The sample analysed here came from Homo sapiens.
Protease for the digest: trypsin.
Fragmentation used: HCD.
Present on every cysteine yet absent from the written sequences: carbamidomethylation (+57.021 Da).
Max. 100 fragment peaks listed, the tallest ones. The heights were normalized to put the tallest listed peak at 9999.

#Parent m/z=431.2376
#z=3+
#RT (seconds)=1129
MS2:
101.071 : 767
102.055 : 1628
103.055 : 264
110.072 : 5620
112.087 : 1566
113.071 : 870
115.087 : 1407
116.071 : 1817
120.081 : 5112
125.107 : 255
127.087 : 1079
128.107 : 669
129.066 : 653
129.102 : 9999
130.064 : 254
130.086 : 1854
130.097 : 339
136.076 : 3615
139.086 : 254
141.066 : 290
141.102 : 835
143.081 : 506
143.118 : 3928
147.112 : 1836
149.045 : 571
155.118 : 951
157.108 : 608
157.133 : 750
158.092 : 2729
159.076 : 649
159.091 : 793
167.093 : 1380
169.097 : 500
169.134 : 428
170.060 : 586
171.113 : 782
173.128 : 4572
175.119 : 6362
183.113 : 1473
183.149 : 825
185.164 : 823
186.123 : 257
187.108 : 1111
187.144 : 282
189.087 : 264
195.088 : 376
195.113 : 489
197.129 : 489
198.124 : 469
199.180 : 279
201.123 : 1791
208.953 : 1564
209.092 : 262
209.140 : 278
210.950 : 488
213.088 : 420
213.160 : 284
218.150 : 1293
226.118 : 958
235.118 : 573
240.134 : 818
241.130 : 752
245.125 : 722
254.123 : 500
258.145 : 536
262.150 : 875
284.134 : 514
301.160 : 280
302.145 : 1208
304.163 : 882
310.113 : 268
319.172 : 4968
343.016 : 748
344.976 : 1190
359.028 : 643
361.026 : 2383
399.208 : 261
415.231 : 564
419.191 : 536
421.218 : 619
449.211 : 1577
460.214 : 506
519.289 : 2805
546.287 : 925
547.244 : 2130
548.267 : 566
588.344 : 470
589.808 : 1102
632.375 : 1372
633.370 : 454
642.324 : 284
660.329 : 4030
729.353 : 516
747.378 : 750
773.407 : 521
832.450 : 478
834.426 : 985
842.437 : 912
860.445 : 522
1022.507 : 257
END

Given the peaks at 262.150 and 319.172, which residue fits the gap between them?
Difference 57.022, in line with glycine (G) (residue mass 57.021).

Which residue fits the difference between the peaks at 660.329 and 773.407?
The gap comes to 113.078. The residue that fits is leucine or isoleucine (L/I), residue mass 113.084.

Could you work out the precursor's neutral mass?
The value is 1290.691 Da, the product of (m/z − 1.00728) and 3.

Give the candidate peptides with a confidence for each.
LSTRSDLSLGSR - 0.99

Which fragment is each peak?
imm. R-NH3 112.087
y1-H2O 157.108
y1-NH3 158.092
a2 173.128
y1 175.119
b2-H2O 183.113
b2 201.123
int. SLG-H2O 240.134
y2-NH3 245.125
int. SLG 258.145
y2 262.150
y3-H2O 301.160
y3-NH3 302.145
y3 319.172
y4-NH3 415.231
int. TRSD 460.214
y5 519.289
y10²⁺ 546.287
y11²⁺ 589.808
y6 632.375
b6-H2O 642.324
b6 660.329
b7 773.407
a8 832.450
y8 834.426
b8-H2O 842.437
b8 860.445

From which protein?
Sorting nexin-18 (SNX18, Q96RF0), residues 195 to 206.